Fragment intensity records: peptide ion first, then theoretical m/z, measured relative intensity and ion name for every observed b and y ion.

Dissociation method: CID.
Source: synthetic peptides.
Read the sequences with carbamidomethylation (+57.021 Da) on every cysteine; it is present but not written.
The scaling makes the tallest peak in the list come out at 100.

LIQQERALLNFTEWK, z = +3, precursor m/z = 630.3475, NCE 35
227.175; 5.0% b2
333.192; 5.0% y2
355.234; 3.0% b3
384.722; 2.0% b6++
412.701; 2.0% y6++
420.240; 5.0% b7++
462.235; 1.0% y3
469.243; 3.0% y7++
476.782; 10.0% b8++
525.785; 2.0% y8++
533.324; 7.0% b9++
563.282; 7.0% y4
590.346; 6.0% b10++
612.335; 4.0% b5
639.354; 2.0% y10++
663.880; 6.0% b11++
703.875; 7.0% y11++
710.351; 7.0% y5
714.404; 2.0% b12++
768.436; 21.0% b6
778.925; 2.0% b13++
824.394; 25.0% y6
831.934; 100.0% y13++
839.473; 6.0% b7
888.476; 5.0% y14++
937.478; 12.0% y7
952.557; 5.0% b8
1050.562; 1.0% y8
1065.641; 2.0% b9

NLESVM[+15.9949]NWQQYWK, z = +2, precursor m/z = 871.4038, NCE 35
333.192; 60.6% y2
357.177; 36.4% b3
444.209; 18.2% b4
469.730; 3.0% y6++
496.255; 100.0% y3
526.751; 18.2% y7++
543.277; 27.3% b5
624.314; 9.1% y4
649.803; 6.1% y9++
690.313; 36.4% b6
693.319; 6.1% y10++
752.373; 12.1% y5
757.840; 21.2% y11++
804.356; 27.3% b7
814.382; 30.3% y12++
938.452; 9.1% y6
990.435; 45.5% b8
1052.495; 3.0% y7
1118.494; 51.5% b9
1199.530; 6.1% y8
1298.599; 6.1% y9
1385.631; 15.1% y10

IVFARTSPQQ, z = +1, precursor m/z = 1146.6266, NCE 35
360.228; 1.0% b3
372.188; 13.0% y3
431.265; 2.0% b4
459.220; 6.0% y4
587.366; 20.0% b5
688.414; 9.0% b6
716.369; 4.0% y6
775.446; 16.0% b7
787.406; 6.0% y7
872.499; 3.0% b8
934.474; 5.0% y8
1000.557; 100.0% b9

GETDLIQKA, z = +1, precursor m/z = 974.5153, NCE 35
346.208; 19.0% y3
403.146; 8.0% b4
459.293; 20.0% y4
516.230; 42.0% b5
572.377; 39.0% y5
629.314; 100.0% b6
687.404; 13.0% y6
757.373; 76.0% b7
788.451; 29.0% y7
885.468; 56.0% b8

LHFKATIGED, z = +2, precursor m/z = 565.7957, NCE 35
251.150; 43.0% b2
263.087; 1.0% y2
320.109; 4.0% y3
398.219; 15.0% b3
406.245; 3.0% b7++
433.193; 8.0% y4
499.277; 39.0% b9++
509.254; 47.0% y9++
526.314; 4.0% b4
534.241; 11.0% y5
597.351; 3.0% b5
605.278; 3.0% y6
698.398; 7.0% b6
733.373; 16.0% y7
811.482; 19.0% b7
868.504; 7.0% b8
880.441; 100.0% y8
997.547; 2.0% b9

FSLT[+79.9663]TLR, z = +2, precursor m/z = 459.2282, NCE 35
175.119; 12.0% y1
235.108; 56.0% b2
285.636; 4.0% y4++
288.203; 20.0% y2
342.178; 24.0% y5++
348.192; 3.0% b3
385.694; 13.0% y6++
389.251; 47.0% y3
529.206; 3.0% b4
570.265; 33.0% y4
630.253; 2.0% b5
683.349; 100.0% y5
743.338; 1.0% b6
770.381; 41.0% y6

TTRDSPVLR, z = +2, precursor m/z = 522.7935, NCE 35
175.119; 70.4% y1
203.103; 7.4% b2
281.135; 3.7% b5++
286.182; 7.4% y5++
288.203; 14.8% y2
329.661; 11.1% b6++
343.695; 7.4% y6++
359.204; 18.5% b3
379.196; 7.4% b7++
387.271; 14.8% y3
421.746; 29.6% y7++
435.738; 7.4% b8++
472.270; 33.3% y8++
474.231; 77.8% b4
484.324; 44.4% y4
561.263; 11.1% b5
571.356; 100.0% y5
658.315; 7.4% b6
686.383; 51.9% y6
757.384; 59.3% b7
842.484; 29.6% y7
870.468; 70.4% b8

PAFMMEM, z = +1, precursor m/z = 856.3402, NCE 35
279.101; 3.0% y2
316.166; 19.0% b3
410.141; 5.0% y3
447.206; 30.0% b4
541.182; 5.0% y4
578.247; 49.0% b5
688.250; 9.0% y5
707.289; 100.0% b6

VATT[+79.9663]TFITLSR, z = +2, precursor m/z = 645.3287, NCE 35
262.151; 12.0% y2
272.160; 5.0% b3
368.721; 2.0% y6++
375.235; 7.0% y3
419.245; 8.0% y7++
453.174; 3.0% b4
476.283; 3.0% y4
509.752; 7.0% y8++
554.222; 4.0% b5
560.276; 33.0% y9++
589.367; 25.0% y5
595.794; 100.0% y10++
701.291; 1.0% b6
814.375; 2.0% b7
837.483; 3.0% y7
915.422; 2.0% b8
1018.497; 12.0% y8
1028.506; 3.0% b9
1115.538; 3.0% b10
1119.545; 9.0% y9

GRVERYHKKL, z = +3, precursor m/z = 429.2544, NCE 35
260.197; 16.7% y2
299.675; 7.1% b5++
381.206; 4.8% b6++
388.292; 4.8% y3
442.241; 9.5% b4
449.736; 16.7% b7++
513.783; 100.0% b8++
536.817; 4.8% y8++
577.831; 85.8% b9++

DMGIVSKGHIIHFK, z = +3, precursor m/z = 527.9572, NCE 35
247.075; 6.0% b2
294.181; 2.0% y2
304.096; 8.0% b3
366.191; 5.0% b7++
397.737; 1.0% y6++
417.180; 5.0% b4
431.240; 2.0% y3
463.232; 4.0% b9++
490.295; 19.0% y8++
516.249; 7.0% b5
519.774; 11.0% b10++
533.811; 4.0% y9++
544.324; 3.0% y4
583.346; 30.0% y10++
639.888; 8.0% y11++
644.845; 1.0% b12++
657.408; 3.0% y5
668.398; 100.0% y12++
718.379; 3.0% b13++
733.919; 2.0% y13++
794.467; 2.0% y6
851.489; 2.0% y7

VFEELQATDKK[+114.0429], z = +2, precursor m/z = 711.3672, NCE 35
247.144; 8.0% b2
261.156; 19.0% y1
376.187; 8.0% b3
389.251; 24.0% y2
504.278; 21.0% y3
505.229; 14.0% b4
523.777; 2.0% y8++
581.293; 4.0% b10++
588.299; 17.0% y9++
605.325; 45.0% y4
618.313; 22.0% b5
661.833; 14.0% y10++
676.362; 100.0% y5
746.372; 17.0% b6
804.421; 38.0% y6
817.409; 20.0% b7
917.505; 24.0% y7
918.457; 15.0% b8
1033.484; 12.0% b9
1046.548; 20.0% y8
1161.579; 6.0% b10
1175.590; 16.0% y9

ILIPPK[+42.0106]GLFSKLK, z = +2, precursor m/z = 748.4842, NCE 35
227.175; 3.0% b2
340.259; 2.0% b3
530.332; 2.0% y9++
578.858; 100.0% y10++
618.889; 3.0% b11++
635.400; 13.0% y11++
675.431; 2.0% b12++
704.471; 1.0% b6
1059.656; 2.0% y9
1156.709; 34.0% y10
1269.793; 1.0% y11